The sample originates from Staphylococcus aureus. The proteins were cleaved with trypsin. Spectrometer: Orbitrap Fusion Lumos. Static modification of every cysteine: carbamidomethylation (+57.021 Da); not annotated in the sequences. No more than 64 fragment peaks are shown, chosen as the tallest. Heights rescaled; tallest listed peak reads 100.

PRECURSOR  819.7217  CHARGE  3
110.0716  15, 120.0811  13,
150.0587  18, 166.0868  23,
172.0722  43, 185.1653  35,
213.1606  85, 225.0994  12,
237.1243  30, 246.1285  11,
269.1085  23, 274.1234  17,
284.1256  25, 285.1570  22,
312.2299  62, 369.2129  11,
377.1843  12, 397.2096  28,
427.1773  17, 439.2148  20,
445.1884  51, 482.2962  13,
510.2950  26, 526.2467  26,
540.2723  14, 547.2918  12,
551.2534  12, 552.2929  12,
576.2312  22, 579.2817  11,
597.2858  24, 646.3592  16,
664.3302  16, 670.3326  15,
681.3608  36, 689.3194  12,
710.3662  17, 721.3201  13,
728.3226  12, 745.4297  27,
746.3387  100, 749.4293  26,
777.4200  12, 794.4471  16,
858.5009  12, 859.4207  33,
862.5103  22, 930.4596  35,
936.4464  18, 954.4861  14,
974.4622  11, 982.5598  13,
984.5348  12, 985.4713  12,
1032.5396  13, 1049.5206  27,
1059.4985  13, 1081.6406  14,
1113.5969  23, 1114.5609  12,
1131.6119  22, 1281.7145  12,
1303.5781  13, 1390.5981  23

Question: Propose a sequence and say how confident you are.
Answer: GNLPDAILCISDEEAIGIMHSAM [0.99]

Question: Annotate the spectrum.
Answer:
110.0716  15 [immonium H], 120.0811  13 [unknown],
150.0587  18 [y1], 166.0868  23 [unknown],
172.0722  43 [b2], 185.1653  35 [unknown],
213.1606  85 [unknown], 225.0994  12 [unknown],
237.1243  30 [unknown], 246.1285  11 [unknown],
269.1085  23 [unknown], 274.1234  17 [unknown],
284.1256  25 [internal-PDA], 285.1570  22 [b3],
312.2299  62 [unknown], 369.2129  11 [unknown],
377.1843  12 [unknown], 397.2096  28 [internal-LPDA],
427.1773  17 [y4-H2O], 439.2148  20 [internal-GIMH],
445.1884  51 [y4], 482.2962  13 [unknown],
510.2950  26 [internal-PDAIL], 526.2467  26 [unknown],
540.2723  14 [unknown], 547.2918  12 [unknown],
551.2534  12 [b6-NH3], 552.2929  12 [unknown],
576.2312  22 [y5], 579.2817  11 [unknown],
597.2858  24 [unknown], 646.3592  16 [unknown],
664.3302  16 [b7-NH3], 670.3326  15 [unknown],
681.3608  36 [b7], 689.3194  12 [y6],
710.3662  17 [unknown], 721.3201  13 [unknown],
728.3226  12 [y7-H2O], 745.4297  27 [unknown],
746.3387  100 [y7], 749.4293  26 [unknown],
777.4200  12 [b8-NH3], 794.4471  16 [b8],
858.5009  12 [unknown], 859.4207  33 [y8],
862.5103  22 [unknown], 930.4596  35 [y9],
936.4464  18 [y17-H2O²⁺], 954.4861  14 [b9],
974.4622  11 [unknown], 982.5598  13 [unknown],
984.5348  12 [unknown], 985.4713  12 [unknown],
1032.5396  13 [unknown], 1049.5206  27 [unknown],
1059.4985  13 [y10], 1081.6406  14 [unknown],
1113.5969  23 [unknown], 1114.5609  12 [unknown],
1131.6119  22 [unknown], 1281.7145  12 [unknown],
1303.5781  13 [y12], 1390.5981  23 [y13]